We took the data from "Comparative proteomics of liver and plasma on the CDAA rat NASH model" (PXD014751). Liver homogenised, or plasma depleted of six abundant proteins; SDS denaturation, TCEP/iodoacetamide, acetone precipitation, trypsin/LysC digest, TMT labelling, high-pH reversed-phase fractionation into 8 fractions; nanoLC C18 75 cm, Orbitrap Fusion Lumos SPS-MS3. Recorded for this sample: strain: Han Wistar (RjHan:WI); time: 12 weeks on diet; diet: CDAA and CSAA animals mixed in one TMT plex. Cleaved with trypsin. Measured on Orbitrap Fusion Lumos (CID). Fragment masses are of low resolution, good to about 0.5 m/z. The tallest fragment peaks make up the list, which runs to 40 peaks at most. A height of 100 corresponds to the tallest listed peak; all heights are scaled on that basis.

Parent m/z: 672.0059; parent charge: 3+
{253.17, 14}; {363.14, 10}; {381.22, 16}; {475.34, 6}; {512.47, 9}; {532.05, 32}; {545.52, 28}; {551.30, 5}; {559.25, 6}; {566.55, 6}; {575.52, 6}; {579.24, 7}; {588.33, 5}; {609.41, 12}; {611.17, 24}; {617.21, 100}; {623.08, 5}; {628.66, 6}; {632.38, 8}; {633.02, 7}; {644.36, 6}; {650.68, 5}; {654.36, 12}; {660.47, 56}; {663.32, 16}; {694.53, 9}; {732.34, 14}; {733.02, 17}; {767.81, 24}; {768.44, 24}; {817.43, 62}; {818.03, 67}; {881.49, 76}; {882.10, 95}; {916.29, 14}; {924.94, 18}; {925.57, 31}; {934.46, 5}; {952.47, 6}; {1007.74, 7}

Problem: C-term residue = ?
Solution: Phenylalanine (F).

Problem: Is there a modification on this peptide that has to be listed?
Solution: Yes. To be listed: a TMT 6/10/11-plex tag on the N-terminus.

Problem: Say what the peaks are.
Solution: {"253.17": "y2+", "381.22": "y3+", "551.30": "y5+", "952.47": "y9+", "609.41": "b3+", "475.34": "b6++", "532.05": "b7++", "575.52": "b8++", "632.38": "b9++", "732.34": "b11++", "767.81": "b12++", "817.43": "b13++", "881.49": "b14++", "924.94": "b15++", "363.14": "y3-H2O+", "663.32": "y6-NH3+", "934.46": "y9-H2O+", "566.55": "b8-H2O++", "916.29": "b15-H2O++"}

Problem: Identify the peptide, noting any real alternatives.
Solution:
1) [TMT6plex]-HLEPENLSNAEAVQSF [99%]